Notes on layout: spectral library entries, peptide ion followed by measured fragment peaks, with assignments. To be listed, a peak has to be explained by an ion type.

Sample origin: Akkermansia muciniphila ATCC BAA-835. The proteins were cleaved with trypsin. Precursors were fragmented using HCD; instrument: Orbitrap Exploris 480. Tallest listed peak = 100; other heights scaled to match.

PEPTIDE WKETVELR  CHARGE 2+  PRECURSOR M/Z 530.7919
159.0917 (25) imm(W)
175.1190 (9) y1
288.2025 (13) y2
298.1548 (29) b2-NH3
437.7532 (17) y7++
617.3626 (28) y5
728.3873 (10) y6-H2O
746.4039 (100) y6
874.4998 (20) y7
Est. probability: 99%

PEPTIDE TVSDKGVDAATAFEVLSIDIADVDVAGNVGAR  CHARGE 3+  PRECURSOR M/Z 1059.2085
120.0807 (21) imm(F)
173.1283 (16) a2
175.1189 (12) y1
201.1237 (21) b2
277.1179 (17) int(FE)
303.1772 (27) y3
402.2491 (11) y4
429.2356 (18) int(EVLS)
514.2551 (18) b5-NH3
516.2910 (14) y5
549.7744 (42) b12-H2O++
558.7783 (18) b12++
573.3105 (67) y6
632.3146 (22) b13++
644.3473 (65) y7
687.3679 (18) b7
687.8294 (15) b14-H2O++
696.8358 (69) b14++
737.3578 (14) b15-H2O++
743.4158 (37) y8
746.3712 (28) b15++
802.4004 (12) b8
858.4433 (77) y9
873.4249 (12) b9
944.4721 (27) b10
957.5128 (37) y10
1045.5236 (22) b11
1072.5394 (84) y11
1116.5592 (36) b12
1143.5745 (100) y12
1256.6617 (28) y13
1371.6871 (75) y14
1392.6659 (29) b14
1484.7711 (17) y15
1491.7260 (20) b15
1571.7985 (23) y16
Est. probability: 99%

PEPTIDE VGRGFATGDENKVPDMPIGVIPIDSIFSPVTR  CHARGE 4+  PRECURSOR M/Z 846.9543
120.0807 (8) imm(F)
129.1021 (30) a2
183.1491 (26) int(PI-CO)
211.1441 (13) int(PI)
268.1654 (11) int(PIG)
326.1711 (16) int(PID)
413.2026 (12) int(PIDS)
472.2886 (14) y4
554.2651 (7) int(PDMPI)
559.3234 (23) y5
591.2864 (7) b17+++
616.3384 (33) y11++
666.3292 (12) b13++
706.3884 (61) y6
772.3776 (11) b15++
837.8997 (54) b16++
861.4245 (7) b9
906.5012 (20) y8
942.9716 (7) b18++
971.4797 (51) b19++
1012.5129 (8) b20-NH3++
1021.0165 (42) b20++
1021.5208 (82) y9
1077.5613 (32) b21++
1134.6146 (9) y10
1231.6681 (100) y11
1331.6715 (11) b13
Est. probability: 90%

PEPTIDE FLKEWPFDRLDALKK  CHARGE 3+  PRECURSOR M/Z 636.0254
120.0807 (34) imm(F)
129.1021 (100) y1-H2O
130.0862 (14) y1-NH3
147.1127 (25) y1
233.1647 (42) a2
242.1860 (8) int(LK)
261.1592 (9) b2
275.2079 (12) y2
444.2214 (5) int(KEW)
459.3285 (8) y4
518.2961 (16) b4
549.3062 (27) y13+++
587.0023 (8) y14+++
587.3344 (11) y14+++ isotope
601.8485 (26) y10++
630.0186 (6) parent-H2O+++
630.3509 (9) parent-NH3+++
686.3669 (11) b5-H2O
694.8876 (33) y11++
704.3762 (6) b5
724.3718 (4) b11++
750.4040 (20) y12-H2O++
759.4103 (41) y12++
816.4324 (7) b13++
823.4559 (47) y13++
879.9965 (8) y14++
1202.6932 (12) y10
Est. probability: 99%

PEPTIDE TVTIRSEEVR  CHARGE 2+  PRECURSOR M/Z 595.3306
173.1283 (20) a2
175.1187 (38) y1
201.1232 (11) b2
215.1395 (6) int(TI)
274.1869 (43) y2
379.1944 (6) y6-H2O++
403.2305 (8) y3
586.3188 (11) parent-H2O++
586.8134 (13) parent-NH3++
757.3834 (100) y6-H2O
787.4269 (7) b7
888.4762 (8) y7
916.4716 (48) b8
972.5095 (22) y8-NH3
1015.5323 (12) b9
Est. probability: 99%